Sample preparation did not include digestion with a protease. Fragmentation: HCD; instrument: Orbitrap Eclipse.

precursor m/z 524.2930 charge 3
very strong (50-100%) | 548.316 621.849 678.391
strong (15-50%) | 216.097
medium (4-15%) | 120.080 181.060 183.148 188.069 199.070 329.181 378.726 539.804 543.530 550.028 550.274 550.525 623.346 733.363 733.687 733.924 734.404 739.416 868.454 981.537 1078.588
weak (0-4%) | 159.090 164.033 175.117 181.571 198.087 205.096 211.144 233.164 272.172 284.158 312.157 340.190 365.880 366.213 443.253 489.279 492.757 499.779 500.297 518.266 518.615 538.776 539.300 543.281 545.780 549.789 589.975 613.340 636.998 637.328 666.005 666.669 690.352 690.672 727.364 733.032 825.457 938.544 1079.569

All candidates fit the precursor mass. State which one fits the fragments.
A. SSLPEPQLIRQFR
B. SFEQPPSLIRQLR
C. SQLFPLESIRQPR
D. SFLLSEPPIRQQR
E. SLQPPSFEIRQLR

C
Match counts for b and y ions: 1 for A, 1 for B, 8 for C, 2 for D and 3 for E.

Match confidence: almost certain
Fragment matches:
mz,ion
175.12,y1
272.17,y2
378.73,y6²⁺
548.32,y9²⁺
621.85,y10²⁺
678.39,y11²⁺
216.10,b2
329.18,b3
539.30,y4-NH3
739.42,y6-NH3
868.45,y7-NH3
981.54,y8-NH3
1078.59,y9-NH3
539.80,y9-NH3²⁺
613.34,y10-NH3²⁺
198.09,b2-H2O
199.07,b2-NH3
312.16,b3-NH3
518.62,precursor-NH3³⁺
183.15,internal PL-CO
211.14,internal PL
120.08,F immonium